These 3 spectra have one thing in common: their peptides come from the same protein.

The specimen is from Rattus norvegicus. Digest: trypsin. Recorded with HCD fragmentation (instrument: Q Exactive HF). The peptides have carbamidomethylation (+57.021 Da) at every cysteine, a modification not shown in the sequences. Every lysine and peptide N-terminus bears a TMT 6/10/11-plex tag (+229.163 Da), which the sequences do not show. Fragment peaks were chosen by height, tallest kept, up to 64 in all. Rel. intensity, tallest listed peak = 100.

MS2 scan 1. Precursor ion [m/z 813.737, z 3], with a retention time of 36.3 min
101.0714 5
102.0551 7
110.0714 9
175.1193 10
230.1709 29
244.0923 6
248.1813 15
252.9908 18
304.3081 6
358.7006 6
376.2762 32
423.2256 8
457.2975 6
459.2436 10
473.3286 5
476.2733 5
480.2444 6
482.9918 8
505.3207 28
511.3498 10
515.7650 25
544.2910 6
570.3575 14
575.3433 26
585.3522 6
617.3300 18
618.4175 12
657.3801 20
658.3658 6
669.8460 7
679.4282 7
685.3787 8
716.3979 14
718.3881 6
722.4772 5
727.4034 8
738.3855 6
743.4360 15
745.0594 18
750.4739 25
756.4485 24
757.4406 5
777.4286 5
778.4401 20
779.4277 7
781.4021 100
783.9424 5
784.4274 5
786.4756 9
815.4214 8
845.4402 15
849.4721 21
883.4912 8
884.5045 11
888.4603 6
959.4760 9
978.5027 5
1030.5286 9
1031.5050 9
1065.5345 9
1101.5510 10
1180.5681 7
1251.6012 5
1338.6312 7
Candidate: MAANVENAASADSEACIEK
How sure: 99%
Peak identities: [(376.2762, "y1"), (230.1709, "whole tag"), (505.3207, "y2"), (849.4721, "y5"), (778.4401, "y4"), (617.3300, "b4"), (845.4402, "b6"), (716.3979, "b5"), (1101.5510, "b9"), (1030.5286, "b8"), (1065.5345, "y7"), (959.4760, "b7"), (1180.5681, "y8"), (102.0551, "imm E"), (1338.6312, "y10"), (1251.6012, "y9"), (978.5027, "y6")]

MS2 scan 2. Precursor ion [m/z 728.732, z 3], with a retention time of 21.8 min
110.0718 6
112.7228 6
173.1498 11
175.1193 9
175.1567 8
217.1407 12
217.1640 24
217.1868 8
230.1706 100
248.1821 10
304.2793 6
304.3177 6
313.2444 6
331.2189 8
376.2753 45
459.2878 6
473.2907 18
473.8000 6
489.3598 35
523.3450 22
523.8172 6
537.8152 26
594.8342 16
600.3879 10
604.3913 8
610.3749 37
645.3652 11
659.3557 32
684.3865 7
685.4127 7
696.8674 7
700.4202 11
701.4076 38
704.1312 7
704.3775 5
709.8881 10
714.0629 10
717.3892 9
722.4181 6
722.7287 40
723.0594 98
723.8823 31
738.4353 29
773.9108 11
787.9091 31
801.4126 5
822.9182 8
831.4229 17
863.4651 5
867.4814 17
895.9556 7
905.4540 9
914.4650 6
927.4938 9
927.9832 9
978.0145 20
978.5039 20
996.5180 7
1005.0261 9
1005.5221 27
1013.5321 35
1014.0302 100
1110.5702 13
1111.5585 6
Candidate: TQKEENEEQSFK
How sure: 99%
Peak identities: [(230.1706, "whole tag"), (723.0594, "precursor-NH3^3"), (376.2753, "y1"), (722.7287, "precursor-H2O^3"), (610.3749, "y3"), (659.3557, "b7^2"), (723.8823, "b8^2"), (787.9091, "b9^2"), (738.4353, "y4"), (537.8152, "b5^2"), (523.3450, "y2"), (978.5039, "y6-H2O"), (473.2907, "b4^2"), (867.4814, "y5"), (831.4229, "b10^2"), (594.8342, "b6^2"), (1110.5702, "y7"), (927.4938, "y11^2"), (331.2189, "b1"), (822.9182, "b10-NH3^2"), (996.5180, "y6"), (895.9556, "b11-H2O^2"), (863.4651, "y10^2")]

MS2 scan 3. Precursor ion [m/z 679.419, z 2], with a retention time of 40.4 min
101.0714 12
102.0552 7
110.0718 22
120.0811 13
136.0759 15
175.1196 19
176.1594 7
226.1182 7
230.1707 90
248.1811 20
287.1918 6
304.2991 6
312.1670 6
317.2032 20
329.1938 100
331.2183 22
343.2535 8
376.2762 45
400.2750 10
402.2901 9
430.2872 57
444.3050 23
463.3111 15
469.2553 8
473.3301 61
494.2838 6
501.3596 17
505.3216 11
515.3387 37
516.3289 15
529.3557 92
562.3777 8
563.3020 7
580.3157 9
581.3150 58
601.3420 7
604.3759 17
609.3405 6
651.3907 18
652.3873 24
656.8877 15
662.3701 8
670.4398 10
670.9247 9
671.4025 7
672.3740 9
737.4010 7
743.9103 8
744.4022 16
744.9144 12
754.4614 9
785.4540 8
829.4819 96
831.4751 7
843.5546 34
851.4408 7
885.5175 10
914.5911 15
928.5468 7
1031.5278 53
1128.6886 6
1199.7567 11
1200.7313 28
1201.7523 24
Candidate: SLVPQMPK
How sure: 99%
Peak identities: [(829.4819, "y5"), (529.3557, "b3"), (230.1707, "whole tag"), (473.3301, "y2"), (430.2872, "b2"), (376.2762, "y1"), (317.2032, "b1"), (604.3759, "y3"), (501.3596, "a3"), (101.0714, "imm Q"), (754.4614, "b5"), (402.2901, "a2"), (928.5468, "y6")]
Probable second peptide in the scan: TIAPALVSK, charge 2, m/z 679.45; its peaks: b2 444.3050, y2 463.3111, b3 515.3387, y3 562.3777, y6 843.5546, y7 914.5911

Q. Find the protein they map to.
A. Kinesin family member 13B (Kif13b, A0ABK0LK29).